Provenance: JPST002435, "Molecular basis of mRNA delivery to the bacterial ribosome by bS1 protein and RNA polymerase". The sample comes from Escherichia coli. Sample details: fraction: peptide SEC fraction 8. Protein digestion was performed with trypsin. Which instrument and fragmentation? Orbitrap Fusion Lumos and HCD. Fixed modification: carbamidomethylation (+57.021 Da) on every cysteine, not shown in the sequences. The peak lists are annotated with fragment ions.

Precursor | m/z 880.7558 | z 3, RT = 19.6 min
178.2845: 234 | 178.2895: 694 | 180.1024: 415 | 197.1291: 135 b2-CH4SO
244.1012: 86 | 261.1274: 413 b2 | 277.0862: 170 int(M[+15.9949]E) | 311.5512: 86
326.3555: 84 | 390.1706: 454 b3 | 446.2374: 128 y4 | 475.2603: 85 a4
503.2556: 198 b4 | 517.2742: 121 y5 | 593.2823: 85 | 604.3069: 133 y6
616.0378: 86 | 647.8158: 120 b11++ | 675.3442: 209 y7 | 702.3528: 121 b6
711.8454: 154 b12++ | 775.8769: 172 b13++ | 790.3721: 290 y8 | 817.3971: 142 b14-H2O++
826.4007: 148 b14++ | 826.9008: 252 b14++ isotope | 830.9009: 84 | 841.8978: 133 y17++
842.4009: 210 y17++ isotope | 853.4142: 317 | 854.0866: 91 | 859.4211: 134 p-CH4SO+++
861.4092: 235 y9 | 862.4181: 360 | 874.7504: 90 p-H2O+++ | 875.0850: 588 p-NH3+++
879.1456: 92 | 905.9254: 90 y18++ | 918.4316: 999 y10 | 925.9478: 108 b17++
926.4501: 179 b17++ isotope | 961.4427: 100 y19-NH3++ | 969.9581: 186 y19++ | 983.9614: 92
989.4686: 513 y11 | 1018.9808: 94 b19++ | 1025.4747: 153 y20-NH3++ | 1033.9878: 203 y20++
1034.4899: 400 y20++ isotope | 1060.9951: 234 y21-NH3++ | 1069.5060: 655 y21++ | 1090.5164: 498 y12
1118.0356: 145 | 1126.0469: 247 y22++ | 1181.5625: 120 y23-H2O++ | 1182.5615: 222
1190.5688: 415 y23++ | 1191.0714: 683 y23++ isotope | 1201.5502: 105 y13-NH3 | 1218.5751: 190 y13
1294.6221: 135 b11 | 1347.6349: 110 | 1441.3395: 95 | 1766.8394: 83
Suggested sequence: LM[+15.9949]EIAQQQHAQQQTAGADASANNAK (confidence 0.99)
Modifications: oxidation on M2
Error: +3.7 ppm
Matched intensity: 76%
Bond coverage: 18 of 24
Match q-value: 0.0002
Protein: Chaperone protein DnaK (dnaK, P0A6Z0)
Position in protein: 598-622
Neutral mass: 2639.246 Da